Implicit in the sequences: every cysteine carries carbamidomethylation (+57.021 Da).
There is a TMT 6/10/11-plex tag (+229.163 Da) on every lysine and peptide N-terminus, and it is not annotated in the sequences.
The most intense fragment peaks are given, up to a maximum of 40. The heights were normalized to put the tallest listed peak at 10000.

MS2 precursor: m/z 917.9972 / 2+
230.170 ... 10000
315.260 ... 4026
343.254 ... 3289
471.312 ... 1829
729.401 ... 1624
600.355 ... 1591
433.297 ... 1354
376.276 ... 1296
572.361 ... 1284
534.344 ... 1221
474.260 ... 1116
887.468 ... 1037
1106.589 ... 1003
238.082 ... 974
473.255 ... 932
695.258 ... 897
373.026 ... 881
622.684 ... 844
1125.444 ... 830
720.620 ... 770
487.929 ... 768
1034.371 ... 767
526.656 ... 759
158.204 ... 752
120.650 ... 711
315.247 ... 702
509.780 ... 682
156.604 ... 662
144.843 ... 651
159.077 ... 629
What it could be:
1. IQEEGTGVEETGK: high, 99%
Formula: C72[13C]8H133N17[15N]2O29
Calculated mass: 1833.9726 Da
Precursor mass error: +4.0 ppm
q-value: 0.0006
From protein: Alpha-2-macroglobulin-P (A2m, Q6GQT1)
Species: Mus musculus
Observed mass: 1833.980 Da
Order taken from the database: G5-T6, G7-E10
Assigned peaks: int GT = 159.077, tag ion = 230.170, a1 = 315.260, b1 = 343.254, y1 = 376.276, y2 = 433.297, b2 = 471.312, y3 = 534.344, a3 = 572.361, b3 = 600.355, b4 = 729.401, b6 = 887.468, y9 = 1106.589

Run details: The material is from Mus musculus. Recorded for this sample: material: spinal cord, Triton X-100 insoluble fraction; extract: 0.5% Triton X-100 insoluble fraction. Proteolysis was carried out with trypsin. Run on Orbitrap Fusion Lumos.